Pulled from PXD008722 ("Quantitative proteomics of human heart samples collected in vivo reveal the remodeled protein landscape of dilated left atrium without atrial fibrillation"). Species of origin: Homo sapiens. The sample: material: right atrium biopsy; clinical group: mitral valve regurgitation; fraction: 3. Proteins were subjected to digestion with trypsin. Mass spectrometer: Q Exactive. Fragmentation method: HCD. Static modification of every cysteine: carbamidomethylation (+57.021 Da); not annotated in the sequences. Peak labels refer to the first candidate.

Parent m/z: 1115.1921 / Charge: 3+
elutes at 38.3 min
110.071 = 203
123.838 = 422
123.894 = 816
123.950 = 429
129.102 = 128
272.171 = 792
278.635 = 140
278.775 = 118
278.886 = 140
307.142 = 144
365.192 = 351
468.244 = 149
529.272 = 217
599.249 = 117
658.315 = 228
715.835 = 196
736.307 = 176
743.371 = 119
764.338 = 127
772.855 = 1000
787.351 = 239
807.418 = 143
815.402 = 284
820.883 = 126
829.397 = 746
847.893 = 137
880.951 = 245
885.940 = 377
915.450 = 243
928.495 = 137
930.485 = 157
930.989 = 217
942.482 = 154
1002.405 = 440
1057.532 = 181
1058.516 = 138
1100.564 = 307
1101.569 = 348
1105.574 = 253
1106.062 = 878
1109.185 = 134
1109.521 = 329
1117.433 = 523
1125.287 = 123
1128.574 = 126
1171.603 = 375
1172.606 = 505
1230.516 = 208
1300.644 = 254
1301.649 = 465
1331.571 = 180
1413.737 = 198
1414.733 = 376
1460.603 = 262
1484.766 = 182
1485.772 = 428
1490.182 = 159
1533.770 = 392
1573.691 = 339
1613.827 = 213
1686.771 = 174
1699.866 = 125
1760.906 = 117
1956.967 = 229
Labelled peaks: 110.071 = immonium H; 129.102 = y1-H2O; 307.142 = y2; 365.192 = b3; 599.249 = y4; 658.315 = b12 2+; 715.835 = b13 2+; 736.307 = y5; 764.338 = b14-NH3 2+; 772.855 = b14 2+; 787.351 = y12 2+; 820.883 = b15-NH3 2+; 829.397 = b15 2+; 885.940 = b16 2+; 942.482 = b17 2+; 1002.405 = y7; 1057.532 = b19 2+; 1109.185 = prec-H2O 3+; 1109.521 = prec-NH3 3+; 1117.433 = y8; 1230.516 = y9; 1331.571 = y10; 1460.603 = y11; 1490.182 = y25 2+; 1573.691 = y12; 1686.771 = y13
Candidate: LNHPVTHVDQSSDNIIIETLN[Deamidated]HEHYECK
Conf.: 99%
PTMs: deamidation on N21; Formula: C143H219N41O50S; Monoisotopic mass: 3342.5575 Da; Mass error: -0.9 ppm; Cleavages seen: 14 of 27; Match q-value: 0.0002; Protein match: Amine oxidase [flavin-containing] A (MAOA, P21397); Taxon: Homo sapiens; Measured neutral mass: 3342.554 Da